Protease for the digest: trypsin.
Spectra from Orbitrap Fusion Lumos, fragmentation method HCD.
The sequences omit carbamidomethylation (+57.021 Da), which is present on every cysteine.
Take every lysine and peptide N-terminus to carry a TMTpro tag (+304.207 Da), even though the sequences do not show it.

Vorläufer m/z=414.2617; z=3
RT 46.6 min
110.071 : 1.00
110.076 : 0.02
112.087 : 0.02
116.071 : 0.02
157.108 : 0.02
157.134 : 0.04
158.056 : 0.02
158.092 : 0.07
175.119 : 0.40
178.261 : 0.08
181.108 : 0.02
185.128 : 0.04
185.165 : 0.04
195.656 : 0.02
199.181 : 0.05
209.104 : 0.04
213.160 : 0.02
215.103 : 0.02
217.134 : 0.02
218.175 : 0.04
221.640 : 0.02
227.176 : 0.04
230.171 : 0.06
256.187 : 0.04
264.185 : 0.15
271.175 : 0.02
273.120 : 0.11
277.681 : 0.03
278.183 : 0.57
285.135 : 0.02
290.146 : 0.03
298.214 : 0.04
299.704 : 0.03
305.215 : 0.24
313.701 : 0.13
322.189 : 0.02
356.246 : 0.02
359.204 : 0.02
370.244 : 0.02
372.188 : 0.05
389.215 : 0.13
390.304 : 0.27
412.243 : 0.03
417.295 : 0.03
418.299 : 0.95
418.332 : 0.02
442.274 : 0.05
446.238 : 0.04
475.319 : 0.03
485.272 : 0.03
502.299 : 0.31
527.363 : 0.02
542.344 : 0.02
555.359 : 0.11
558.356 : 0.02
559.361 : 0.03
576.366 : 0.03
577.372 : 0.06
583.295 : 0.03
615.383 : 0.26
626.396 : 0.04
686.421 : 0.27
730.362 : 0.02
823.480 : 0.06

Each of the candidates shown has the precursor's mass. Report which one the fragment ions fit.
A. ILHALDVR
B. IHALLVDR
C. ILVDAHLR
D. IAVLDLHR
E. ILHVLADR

B, which is IHALLVDR.

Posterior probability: 99%
Peak assignments:
110.071 imm H
112.087 imm R-17
157.108 y1-18
157.134 internal-AL-28
158.092 y1-17
175.119 y1
181.108 internal-HA-28
185.128 internal-AL
185.165 internal-LV-28
199.181 internal-LL-28
209.104 internal-HA
213.160 internal-LV
215.103 internal-VD
227.176 internal-LL
273.120 y2-17
278.183 b2^2
290.146 y2
298.214 internal-ALL
305.215 tag ion
313.701 b3^2
322.189 internal-HAL
370.244 b4^2
372.188 y3-17
389.215 y3
390.304 a1
412.243 y7^2
418.299 b1
485.272 y4-17
502.299 y4
527.363 a2
555.359 b2
615.383 y5
626.396 b3
686.421 y6
823.480 y7